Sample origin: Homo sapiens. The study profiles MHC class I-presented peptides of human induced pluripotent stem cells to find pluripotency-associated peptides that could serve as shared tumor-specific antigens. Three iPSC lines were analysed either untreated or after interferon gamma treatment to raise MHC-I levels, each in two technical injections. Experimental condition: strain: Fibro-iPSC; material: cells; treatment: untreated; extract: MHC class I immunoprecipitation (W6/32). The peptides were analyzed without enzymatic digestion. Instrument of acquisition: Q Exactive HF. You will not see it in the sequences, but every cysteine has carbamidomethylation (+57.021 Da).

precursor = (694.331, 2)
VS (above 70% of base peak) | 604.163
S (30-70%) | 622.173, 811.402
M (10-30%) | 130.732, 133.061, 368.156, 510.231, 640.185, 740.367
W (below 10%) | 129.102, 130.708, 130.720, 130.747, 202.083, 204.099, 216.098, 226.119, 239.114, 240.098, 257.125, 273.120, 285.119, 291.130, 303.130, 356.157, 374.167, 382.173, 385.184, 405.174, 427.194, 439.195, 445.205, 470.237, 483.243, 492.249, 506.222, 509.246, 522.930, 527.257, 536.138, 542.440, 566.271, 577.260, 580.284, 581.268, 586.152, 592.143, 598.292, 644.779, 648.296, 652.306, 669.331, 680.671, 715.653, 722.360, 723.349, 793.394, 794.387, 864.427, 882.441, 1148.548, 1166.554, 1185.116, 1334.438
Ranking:
* QQQAAAAAAATNSAN - 99%
Explained intensity: 46%
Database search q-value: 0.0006
Protein: Pumilio homolog 1 (PUM1, Q14671)
Species: Homo sapiens
What each peak is: y1 at 133.061, int(NS) at 202.083, y2 at 204.099, int(TN) at 216.098, b2-H2O at 239.114, b2-NH3 at 240.098, b2 at 257.125, y3-H2O at 273.120, int(TNS-H2O) at 285.119, y3 at 291.130, int(TNS) at 303.130, b3-NH3 at 368.156, int(ATNS) at 374.167, b3 at 385.184, y4 at 405.174, b4-NH3 at 439.195, y5 at 506.222, b5-H2O at 509.246, b5-NH3 at 510.231, b5 at 527.257, y6 at 577.260, b6-H2O at 580.284, b6-NH3 at 581.268, b6 at 598.292, y7 at 648.296, b7-NH3 at 652.306, b7 at 669.331, b8-H2O at 722.360, b8-NH3 at 723.349, b8 at 740.367, b9-H2O at 793.394, b9-NH3 at 794.387, b9 at 811.402, b10-H2O at 864.427, b10 at 882.441, b13-H2O at 1166.554